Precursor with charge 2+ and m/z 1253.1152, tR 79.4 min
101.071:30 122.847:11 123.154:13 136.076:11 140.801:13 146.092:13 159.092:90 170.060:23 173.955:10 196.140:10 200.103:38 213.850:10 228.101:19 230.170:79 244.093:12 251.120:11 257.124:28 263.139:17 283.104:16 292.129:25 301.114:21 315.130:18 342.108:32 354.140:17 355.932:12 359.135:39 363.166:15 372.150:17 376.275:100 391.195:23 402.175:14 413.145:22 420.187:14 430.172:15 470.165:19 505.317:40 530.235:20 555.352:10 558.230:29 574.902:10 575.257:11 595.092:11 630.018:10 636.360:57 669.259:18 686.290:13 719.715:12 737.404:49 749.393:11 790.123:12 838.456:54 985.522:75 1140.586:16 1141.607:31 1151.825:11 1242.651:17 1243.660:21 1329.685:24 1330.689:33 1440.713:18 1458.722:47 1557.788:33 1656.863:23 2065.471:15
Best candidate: WGDAGAQYVVESTGVFTTMEK(tmt) (99%)
Modifications: a TMT 6/10/11-plex tag on K21
Matched intensity: 75%
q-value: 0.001
Precursor neutral mass: 2504.216 Da
Identified fragments: [(101.071, "Imm-Q"), (136.076, "Imm-Y"), (159.092, "Imm-W"), (200.103, "int(AQ)"), (230.170, "cleaved tag"), (244.093, "int(GDA)"), (257.124, "int(GAQ)"), (263.139, "int(YV)"), (292.129, "int(QY)"), (301.114, "int(GDAG)"), (315.130, "int(DAGA)"), (359.135, "b3"), (363.166, "int(AQY)"), (376.275, "y1"), (391.195, "int(QYV)"), (402.175, "a4"), (420.187, "int(GAQY)"), (430.172, "b4"), (505.317, "y2"), (530.235, "a6"), (558.230, "b6"), (636.360, "y3"), (669.259, "b7-NH3"), (686.290, "b7"), (737.404, "y4"), (838.456, "y5"), (985.522, "y6"), (1141.607, "y8"), (1242.651, "y9"), (1243.660, "y9 isotope"), (1329.685, "y10"), (1330.689, "y10 isotope"), (1440.713, "y11-H2O"), (1458.722, "y11"), (1557.788, "y12"), (1656.863, "y13")]

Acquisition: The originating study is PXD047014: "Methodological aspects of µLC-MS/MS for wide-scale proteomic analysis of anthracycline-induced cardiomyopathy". The material is from Oryctolagus cuniculus. Recorded for this sample: strain: New Zealand White; material: left ventricular myocardium; tmt channels: daunorubicin-treated and saline control, 3 animals each. The protease here was trypsin. Spectra from Q Exactive, fragmentation method HCD.